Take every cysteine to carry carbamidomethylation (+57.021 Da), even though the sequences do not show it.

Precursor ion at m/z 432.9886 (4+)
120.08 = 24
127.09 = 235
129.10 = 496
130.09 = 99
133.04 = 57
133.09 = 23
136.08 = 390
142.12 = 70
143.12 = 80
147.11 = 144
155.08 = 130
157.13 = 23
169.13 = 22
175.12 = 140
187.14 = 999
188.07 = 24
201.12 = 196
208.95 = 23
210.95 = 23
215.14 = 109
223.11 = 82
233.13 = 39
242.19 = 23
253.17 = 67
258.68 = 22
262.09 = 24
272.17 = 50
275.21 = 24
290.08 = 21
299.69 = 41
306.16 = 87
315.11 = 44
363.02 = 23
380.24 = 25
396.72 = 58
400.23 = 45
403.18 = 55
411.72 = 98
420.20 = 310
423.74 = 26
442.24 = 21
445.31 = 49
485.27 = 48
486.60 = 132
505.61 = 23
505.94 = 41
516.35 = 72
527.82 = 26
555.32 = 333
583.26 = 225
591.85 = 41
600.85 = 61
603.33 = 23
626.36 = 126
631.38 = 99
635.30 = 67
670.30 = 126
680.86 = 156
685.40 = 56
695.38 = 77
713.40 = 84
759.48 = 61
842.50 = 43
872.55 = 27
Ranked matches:
1. TIGPCEQALKDAGLKK (confident)
Mods: only the fixed ones
Calculated mass: 1727.9240 Da
Share of listed intensity explained: 43%
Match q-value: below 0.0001
Protein: Chaperone protein DnaK (dnaK, P20442)
Location: 311-326
Measured neutral mass: 1727.925 Da
Order not fixed by the main ion series: T1-I2, E6-A8, G13-L14
Fragment annotation: 129.10 (y1-H2O), 130.09 (y1-NH3), 133.04 (immonium C(cam)), 147.11 (y1), 187.14 (a2), 215.14 (b2), 258.68 (y5++), 275.21 (y2), 315.11 (internal-GPC), 380.24 (y7++), 445.31 (y4), 486.60 (y13+++), 505.61 (y14+++), 505.94 (y14+++ isotope), 516.35 (y5), 527.82 (y10-NH3++), 591.85 (y11-H2O++), 600.85 (y11++), 631.38 (y6), 680.86 (y12++), 759.48 (y7), 872.55 (y8)

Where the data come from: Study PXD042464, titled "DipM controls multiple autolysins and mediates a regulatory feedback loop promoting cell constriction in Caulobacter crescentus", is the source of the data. Sample source (organism): Caulobacter vibrioides. Sample details: strain: NA1000 derivative; material: cells; extract: anti-FLAG co-immunoprecipitation after formaldehyde crosslinking. The proteins were cleaved with trypsin. Acquisition details: instrument Q Exactive Plus, fragmentation HCD.